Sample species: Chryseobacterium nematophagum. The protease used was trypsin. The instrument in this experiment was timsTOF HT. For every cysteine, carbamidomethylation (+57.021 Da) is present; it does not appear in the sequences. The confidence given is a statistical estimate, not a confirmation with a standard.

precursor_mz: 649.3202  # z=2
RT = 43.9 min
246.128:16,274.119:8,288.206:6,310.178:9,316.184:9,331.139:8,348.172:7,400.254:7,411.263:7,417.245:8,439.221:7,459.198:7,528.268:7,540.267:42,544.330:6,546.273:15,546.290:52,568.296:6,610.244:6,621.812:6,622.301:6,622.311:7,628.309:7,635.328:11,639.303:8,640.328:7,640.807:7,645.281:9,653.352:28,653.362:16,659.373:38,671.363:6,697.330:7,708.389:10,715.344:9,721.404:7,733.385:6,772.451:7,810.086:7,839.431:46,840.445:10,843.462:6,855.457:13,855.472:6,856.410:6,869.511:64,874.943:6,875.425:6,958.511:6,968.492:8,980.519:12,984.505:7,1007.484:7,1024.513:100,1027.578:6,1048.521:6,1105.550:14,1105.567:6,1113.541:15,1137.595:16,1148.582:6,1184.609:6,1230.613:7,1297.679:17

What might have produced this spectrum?
CLGQWLTEYK (very strong)

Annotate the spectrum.
a2 (246.128), b2 (274.119), y2 (310.178), b3 (331.139), y3 (439.221), b4 (459.198), y4 (540.267), precursor-NH3++ (640.807), b5 (645.281), y5 (653.352), y6 (839.431), y8-NH3 (1007.484), y8 (1024.513), y9 (1137.595)
Likely also present: FGTAEKPINFVFHGGSGSTLEEIR (4+), giving y2 (288.206), y3 (417.245), y4 (546.290), y5 (659.373), y10 (1048.521), y11 (1105.550), b10 (1105.567)